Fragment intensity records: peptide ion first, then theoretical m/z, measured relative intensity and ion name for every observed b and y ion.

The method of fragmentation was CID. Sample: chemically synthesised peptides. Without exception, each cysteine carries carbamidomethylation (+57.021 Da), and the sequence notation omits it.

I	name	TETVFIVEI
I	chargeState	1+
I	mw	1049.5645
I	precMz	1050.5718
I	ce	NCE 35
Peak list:
360.21(113) = y3
431.21(32) = b4
473.30(97) = y4
578.28(145) = b5
620.37(338) = y5
691.37(999) = b6
719.43(16) = y6
790.43(677) = b7
820.48(97) = y7
919.48(758) = b8
949.52(32) = y8

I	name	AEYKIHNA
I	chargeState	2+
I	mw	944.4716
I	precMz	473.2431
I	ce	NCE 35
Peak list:
201.09(330) = b2
204.10(180) = y2
291.67(60) = y5^2
341.16(90) = y3
364.15(110) = b3
371.70(30) = b6^2
373.20(999) = y6^2
428.72(979) = b7^2
437.72(500) = y7^2
454.24(190) = y4
492.25(10) = b4
582.34(160) = y5
605.33(50) = b5
742.39(340) = b6
745.40(470) = y6

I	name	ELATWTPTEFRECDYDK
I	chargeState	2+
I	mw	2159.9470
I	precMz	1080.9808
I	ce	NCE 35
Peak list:
415.22(20) = b4
425.20(170) = y3
601.30(30) = b5
666.83(20) = b11^2
700.26(60) = y5
702.35(30) = b6
730.31(110) = y11^2
780.84(140) = y12^2
811.37(30) = b13^2
829.30(40) = y6
868.88(20) = b14^2
873.88(70) = y13^2
924.40(170) = y14^2
959.92(240) = y15^2
985.40(70) = y7
1007.93(80) = b16^2
1016.46(170) = y16^2
1029.49(10) = b9
1132.47(200) = y8
1261.52(60) = y9
1332.66(70) = b11
1362.56(50) = y10
1459.62(999) = y11
1461.70(80) = b12
1560.66(420) = y12
1621.73(60) = b13
1736.76(290) = b14
1746.74(50) = y13
1847.79(20) = y14
1899.82(50) = b15

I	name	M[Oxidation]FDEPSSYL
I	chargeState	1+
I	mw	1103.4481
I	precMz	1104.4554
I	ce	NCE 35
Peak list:
382.20(10) = y3
410.14(30) = b3
539.18(140) = b4
566.28(979) = y5
636.23(20) = b5
695.32(80) = y6
723.27(60) = b6
810.30(240) = b7
957.42(10) = y8
973.36(999) = b8

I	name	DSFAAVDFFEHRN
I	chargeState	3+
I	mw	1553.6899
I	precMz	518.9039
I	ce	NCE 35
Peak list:
203.07(60) = b2
350.13(50) = b3
351.67(10) = y5^2
421.17(60) = b4
425.20(40) = y6^2
482.72(90) = y7^2
492.21(40) = b5
532.25(190) = y8^2
567.77(410) = y9^2
603.29(519) = y10^2
676.82(999) = y11^2

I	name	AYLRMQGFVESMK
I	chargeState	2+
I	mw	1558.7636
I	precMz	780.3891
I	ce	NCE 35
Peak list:
235.11(20) = b2
278.15(100) = y2
348.19(20) = b3
365.19(360) = y3
399.20(20) = y7^2
463.23(20) = y8^2
484.24(70) = b8^2
494.23(210) = y4
504.29(180) = b4
533.78(60) = b9^2
593.30(200) = y5
598.30(80) = b10^2
606.80(60) = y10^2
635.33(110) = b5
641.82(70) = b11^2
663.34(150) = y11^2
707.34(50) = b12^2
740.36(80) = y6
744.87(100) = y12^2
763.39(509) = b6
797.39(220) = y7
820.41(130) = b7
925.44(70) = y8
967.48(509) = b8
1056.49(210) = y9
1066.55(649) = b9
1195.59(999) = b10
1212.59(60) = y10
1282.62(420) = b11
1325.67(30) = y11
1413.67(509) = b12

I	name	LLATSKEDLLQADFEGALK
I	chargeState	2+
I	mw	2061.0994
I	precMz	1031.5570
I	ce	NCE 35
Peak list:
298.21(10) = b3
331.23(40) = y3
388.26(300) = y4
399.26(50) = b4
486.29(100) = b5
517.30(160) = y5
542.82(20) = b10^2
546.29(20) = y10^2
602.83(10) = y11^2
614.39(150) = b6
642.36(20) = b12^2
660.35(20) = y12^2
664.37(959) = y6
699.88(30) = b13^2
724.87(20) = y13^2
743.43(290) = b7
773.41(20) = b14^2
779.39(500) = y7
788.91(150) = y14^2
832.43(380) = y15^2
837.93(60) = b15^2
850.43(979) = y8
858.46(819) = b8
866.44(40) = b16^2
882.95(490) = y16^2
901.96(100) = b17^2
918.47(789) = y17^2
958.50(90) = b18^2
971.54(500) = b9
975.01(80) = y18^2
978.49(999) = y9
1084.62(599) = b10
1091.57(919) = y10
1204.66(659) = y11
1212.68(420) = b11
1283.72(260) = b12
1319.68(699) = y12
1398.75(509) = b13
1448.73(819) = y13
1545.82(60) = b14
1576.82(190) = y14
1663.85(160) = y15
1674.86(160) = b15
1731.88(20) = b16
1764.90(30) = y16
1802.92(80) = b17
1835.94(30) = y17
1916.00(50) = b18

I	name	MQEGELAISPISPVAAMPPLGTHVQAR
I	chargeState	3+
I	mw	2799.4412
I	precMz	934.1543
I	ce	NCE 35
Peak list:
389.15(20) = b3
489.78(10) = y9^2
538.30(210) = y10^2
575.21(30) = b5
603.82(20) = y11^2
674.86(10) = y13^2
688.30(50) = b6
724.40(40) = y14^2
759.33(120) = b7
768.41(30) = y7
772.92(50) = y15^2
816.44(50) = y16^2
872.42(250) = b8
872.98(90) = y17^2
921.51(599) = y18^2
959.45(90) = b9
965.02(999) = y19^2
978.55(30) = y9
1021.56(649) = y20^2
1057.08(460) = y21^2
1075.60(400) = y10
1113.62(260) = y22^2
1169.59(30) = b11
1178.15(30) = y23^2
1206.64(150) = y11
1256.62(10) = b12
1271.18(170) = y25^2
1277.68(20) = y12
1594.81(10) = b16
1725.85(50) = b17

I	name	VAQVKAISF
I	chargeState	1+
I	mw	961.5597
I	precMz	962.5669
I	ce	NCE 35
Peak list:
299.17(90) = b3
398.24(110) = b4
526.33(60) = b5
565.33(130) = y5
597.37(400) = b6
664.40(70) = y6
710.46(999) = b7
792.46(30) = y7
797.49(420) = b8